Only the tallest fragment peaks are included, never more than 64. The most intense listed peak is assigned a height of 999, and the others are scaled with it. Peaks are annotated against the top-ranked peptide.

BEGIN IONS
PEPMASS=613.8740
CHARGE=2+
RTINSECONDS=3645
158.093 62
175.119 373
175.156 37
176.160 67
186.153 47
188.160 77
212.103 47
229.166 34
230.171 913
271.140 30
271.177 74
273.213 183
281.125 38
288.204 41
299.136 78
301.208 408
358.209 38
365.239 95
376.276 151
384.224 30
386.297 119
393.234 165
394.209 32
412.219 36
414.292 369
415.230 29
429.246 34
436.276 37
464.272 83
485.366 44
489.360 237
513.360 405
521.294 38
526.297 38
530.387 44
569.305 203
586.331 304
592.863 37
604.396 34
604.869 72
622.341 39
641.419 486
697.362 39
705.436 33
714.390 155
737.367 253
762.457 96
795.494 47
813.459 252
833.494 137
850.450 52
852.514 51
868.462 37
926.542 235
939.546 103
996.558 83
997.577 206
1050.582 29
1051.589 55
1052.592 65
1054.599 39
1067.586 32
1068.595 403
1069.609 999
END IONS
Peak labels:
- y1 +R, 175.119
- y2 +L, 288.204
- y6, 586.331
- y7 +Q, 714.390
- y8 +V, 813.459
- y9 +I, 926.542
- b1 +[+229.1629]-A, 301.208
- b2 +I, 414.292
- b3 +V, 513.360
- b4 +Q, 641.419
- b6 +PG, 795.494
- b7 +G, 852.514
- b8 +S, 939.546
- y1-NH3, 158.093
- y2-NH3, 271.177
- y3-NH3, 358.209
- y4-NH3, 415.230
- y6-NH3, 569.305
- y7-NH3, 697.362
- a1, 273.213
- a2, 386.297
- a3, 485.366
- p-H2O^2+, 604.869
- internal PGG, 212.103
- internal PGGS, 299.136
- internal PGGSL, 412.219
- whole tag, 230.171
Assignment: [+229.1629]-AIVQPGGSLR (secure, 99%)
Modified residues: a TMT 6/10/11-plex tag on the N-terminus | Chemical formula: C51[13C]4H96N15[15N]O15 | Monoisotopic mass: 1225.7346 Da | Error: -0.9 ppm | Intensity explained: 57% | Backbone bonds with an ion: 8 of 9 | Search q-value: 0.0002 | Neutral mass: 1225.733 Da | Residues the ladder does not order: P5-G6
Likely co-fragmented peptide: [+229.1629]-YAGTDIK[+229.1629] (2+, m/z 613.36): y1 376.276, b2 464.272, y2 489.360, b3 521.294, y3 604.396, b4 622.341, y4 705.436, b5 737.367, y5 762.457, y6 833.494, b6 850.450

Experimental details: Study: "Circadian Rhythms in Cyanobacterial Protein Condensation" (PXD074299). Origin (species): Synechococcus elongatus PCC 7942 = FACHB-805. The study asks how the circadian clock controls glycogen metabolism in the cyanobacterium Synechococcus elongatus PCC 7942, focusing on rhythmic condensation of glycogen synthase GlgA. Cells collected at dawn and dusk were separated into insoluble pellet and soluble supernatant fractions, and their proteomes were compared by TMT-labelled quantitative proteomics. The sample: strain: PCC 7942; time: dusk; extract: insoluble pellet fraction. The proteins were cleaved with trypsin. These are HCD spectra acquired on Orbitrap Fusion Lumos.